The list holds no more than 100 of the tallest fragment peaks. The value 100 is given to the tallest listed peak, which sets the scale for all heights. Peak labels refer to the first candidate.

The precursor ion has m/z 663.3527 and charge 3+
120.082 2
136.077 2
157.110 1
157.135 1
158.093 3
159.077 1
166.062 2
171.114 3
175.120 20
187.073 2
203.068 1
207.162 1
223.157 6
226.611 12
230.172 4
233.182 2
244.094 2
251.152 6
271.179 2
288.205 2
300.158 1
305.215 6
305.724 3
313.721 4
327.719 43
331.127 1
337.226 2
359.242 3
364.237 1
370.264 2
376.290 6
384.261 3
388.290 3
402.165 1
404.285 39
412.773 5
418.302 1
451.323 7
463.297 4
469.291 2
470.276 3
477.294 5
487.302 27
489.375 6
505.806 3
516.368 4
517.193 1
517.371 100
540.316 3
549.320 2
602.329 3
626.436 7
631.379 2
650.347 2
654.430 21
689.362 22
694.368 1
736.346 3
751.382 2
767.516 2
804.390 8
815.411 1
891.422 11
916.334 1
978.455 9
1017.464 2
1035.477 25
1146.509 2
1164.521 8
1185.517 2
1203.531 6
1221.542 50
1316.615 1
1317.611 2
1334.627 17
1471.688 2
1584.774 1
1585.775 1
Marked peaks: {"y1 +R": 175.12, "y2 +I": 288.21, "y3 +A": 359.24, "y4 +Q": 487.30, "y5 +D": 602.33, "y6 +S": 689.36, "y7 +D": 804.39, "y8 +S": 891.42, "y9 +S": 978.46, "y10 +G": 1035.48, "y11 +E": 1164.52, "y12 +G": 1221.54, "y13 +L": 1334.63, "y14 +H": 1471.69, "y14^2+": 736.35, "y15 +I": 1584.77, "b1 +(tmtpro)-V": 404.29, "b2 +I": 517.37, "b3 +H": 654.43, "b3^2+": 327.72, "b4 +L": 767.52, "b4^2+": 384.26, "b5^2+ +G": 412.77, "b6^2+ +E": 477.29, "b7^2+ +G": 505.81, "b8^2+ +S": 549.32, "b10^2+ +SD": 650.35, "b12^2+ +SD": 751.38, "b13^2+ +Q": 815.41, "y1-18": 157.11, "y1-17": 158.09, "y2-17": 271.18, "y4-18": 469.29, "y4-17": 470.28, "y10-18": 1017.46, "y11-18": 1146.51, "y12-18": 1203.53, "y13-18": 1316.62, "y13-17": 1317.61, "b8-18^2+": 540.32, "a1": 376.29, "a2": 489.38, "a3": 626.44, "GE-28 internal": 159.08, "LG internal": 171.11, "GE internal": 187.07, "SD internal": 203.07, "IH-28 internal": 223.16, "DQ internal": 244.09, "IH internal": 251.15, "LGE internal": 300.16, "SDQ internal": 331.13, "IHL internal": 364.24, "SDQA internal": 402.17, "tag ion": 305.22, "y15 M+1": 1585.78}
Assignment: (tmtpro)-VIHLGEGSSDSDQAIR (very high, 99%)
PTMs: a TMTpro tag on the N-terminus | Chemical formula: C77[13C]7H139N23[15N]2O30 | Theoretical neutral mass: 1987.0295 Da | Precursor mass error: +3.4 ppm | Explained intensity: 89% | Bonds covered: 15 of 15 | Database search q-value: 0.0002 | Organism: Mus musculus | Neutral mass: 1987.036 Da

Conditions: In terms of species, the sample is from Mus musculus. Sample details: run type: fraction series; material: neocortex; fraction: basic pH fraction 64. The enzyme used for digestion was trypsin. Instrument: Orbitrap Exploris 480 (fragmentation by HCD).